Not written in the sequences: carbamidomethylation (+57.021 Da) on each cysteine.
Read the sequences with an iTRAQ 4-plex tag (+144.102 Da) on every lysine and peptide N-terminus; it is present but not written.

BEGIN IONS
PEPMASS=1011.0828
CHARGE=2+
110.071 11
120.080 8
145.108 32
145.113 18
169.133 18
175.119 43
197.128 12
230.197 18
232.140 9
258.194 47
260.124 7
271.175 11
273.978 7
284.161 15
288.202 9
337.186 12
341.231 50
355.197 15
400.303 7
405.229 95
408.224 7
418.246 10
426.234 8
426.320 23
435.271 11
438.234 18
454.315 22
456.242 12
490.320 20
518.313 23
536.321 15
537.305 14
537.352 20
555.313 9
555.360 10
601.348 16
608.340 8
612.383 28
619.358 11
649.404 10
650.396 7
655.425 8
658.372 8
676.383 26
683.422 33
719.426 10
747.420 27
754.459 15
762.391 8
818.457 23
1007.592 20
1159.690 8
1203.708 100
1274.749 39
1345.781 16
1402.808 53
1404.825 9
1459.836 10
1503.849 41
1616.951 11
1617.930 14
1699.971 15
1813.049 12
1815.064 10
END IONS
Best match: LM[Oxidation]ITGAAPVSATVLTFLR [confident]
PTMs: oxidation on M2
Intensity explained: 80%
From protein: Long-chain-fatty-acid--CoA ligase 1 (Acsl1, P41216)
Protein positions: 431-448
Species: Mus musculus
Precursor neutral mass: 2020.151 Da
Annotated peaks:
* 1203.708 = y11
* 405.229 = b2
* 1402.808 = y14
* 341.231 = b2-CH4SO
* 258.194 = b1
* 175.119 = y1
* 1503.849 = y15
* 1274.749 = y12
* 683.422 = b6-CH4SO
* 145.108 = intact tag
* 612.383 = b5-CH4SO
* 747.420 = b6
* 676.383 = b5
* 818.457 = b7
* 518.313 = b3
* 454.315 = b3-CH4SO
* 490.320 = a3
* 1007.592 = y9
* 230.197 = a1
* 169.133 = PV-CO internal
* 601.348 = b4-H2O
* 1345.781 = y13
* 536.321 = y4
* 754.459 = b7-CH4SO
* 355.197 = APVS internal
* 284.161 = PVS internal
* 1699.971 = y17-CH4SO
* 197.128 = PV internal
* 456.242 = PVSAT internal
* 1616.951 = y16
* 619.358 = b4
* 271.175 = y2-NH3
* 435.271 = y3
* 719.426 = a6
* 418.246 = y3-NH3
* 649.404 = y5
* 555.360 = b4-CH4SO
* 555.313 = PVSATV internal
* 288.202 = y2
* 658.372 = b5-H2O
* 120.080 = F immonium
* 260.124 = SAT internal

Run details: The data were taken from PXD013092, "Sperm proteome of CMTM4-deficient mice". The analysed material came from Mus musculus. Sample details: material: sperm; itraq mix: Cmtm4 knockout and wild type. Digestion: trypsin. MS used: Q Exactive.